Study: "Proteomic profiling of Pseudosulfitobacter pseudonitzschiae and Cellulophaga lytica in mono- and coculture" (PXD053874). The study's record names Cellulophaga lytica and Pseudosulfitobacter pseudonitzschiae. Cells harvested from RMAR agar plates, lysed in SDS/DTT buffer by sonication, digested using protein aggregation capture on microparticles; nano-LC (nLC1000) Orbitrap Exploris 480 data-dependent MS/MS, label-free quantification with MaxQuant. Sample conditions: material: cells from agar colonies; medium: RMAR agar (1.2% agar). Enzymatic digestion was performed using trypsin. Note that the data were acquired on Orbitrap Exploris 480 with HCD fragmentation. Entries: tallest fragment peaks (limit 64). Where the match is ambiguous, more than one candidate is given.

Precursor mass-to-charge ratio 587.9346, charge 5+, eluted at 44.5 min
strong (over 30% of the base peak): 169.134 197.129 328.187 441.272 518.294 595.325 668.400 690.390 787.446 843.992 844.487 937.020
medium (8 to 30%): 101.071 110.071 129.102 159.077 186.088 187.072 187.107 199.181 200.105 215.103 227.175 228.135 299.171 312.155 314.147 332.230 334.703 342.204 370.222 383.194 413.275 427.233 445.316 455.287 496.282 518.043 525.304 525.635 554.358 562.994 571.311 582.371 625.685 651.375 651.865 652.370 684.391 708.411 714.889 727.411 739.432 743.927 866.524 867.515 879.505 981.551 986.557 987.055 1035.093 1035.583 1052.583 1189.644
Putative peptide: VDILLNAQPVDALSALIHADNAVHIGKK
Chance of being right: 99%
Alternative assignments: none in contention
Chemical formula: C131H219N37O39
Calculated mass: 2934.6291 Da
Error: +2.6 ppm
Intensity explained: 89%
Bond coverage: 22 of 27
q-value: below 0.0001
Observed mass: 2934.637 Da
Residues the ladder does not order: V1-D2, N21-V23, G26-K28
Identified fragments: 332.230 = y3, 445.316 = y4, 582.371 = y5, 866.524 = y8, 981.551 = y9, 1052.583 = y10, 1189.644 = y11, 595.325 = y11 2+, 651.865 = y12 2+, 708.411 = y13 2+, 743.927 = y14 2+, 496.282 = y14 3+, 787.446 = y15 2+, 525.304 = y15 3+, 843.992 = y16 2+, 562.994 = y16 3+, 879.505 = y17 2+, 937.020 = y18 2+, 986.557 = y19 2+, 1035.093 = y20 2+, 690.390 = y20 3+, 215.103 = b2, 328.187 = b3, 441.272 = b4, 554.358 = b5, 668.400 = b6, 739.432 = b7, 1035.583 = b20 2+, 129.102 = y1-H2O, 651.375 = b6-NH3, 187.107 = a2, 413.275 = a4, 159.077 = int. SA, 169.134 = int. PV-CO, 186.088 = int. NA, 187.072 = int. DA, 197.129 = int. PV, 199.181 = int. IL-CO, 200.105 = int. AQ, 227.175 = int. IL, 228.135 = int. LN, 299.171 = int. LNA, 312.155 = int. PVD, 314.147 = int. NAQ, 342.204 = int. DIL, 383.194 = int. PVDA, 427.233 = int. LNAQ, 455.287 = int. DILL, 101.071 = imm. Q, 110.071 = imm. H, 525.635 = y15 3+ isotope, 652.370 = y12 2+ isotope, 844.487 = y16 2+ isotope, 987.055 = y19 2+ isotope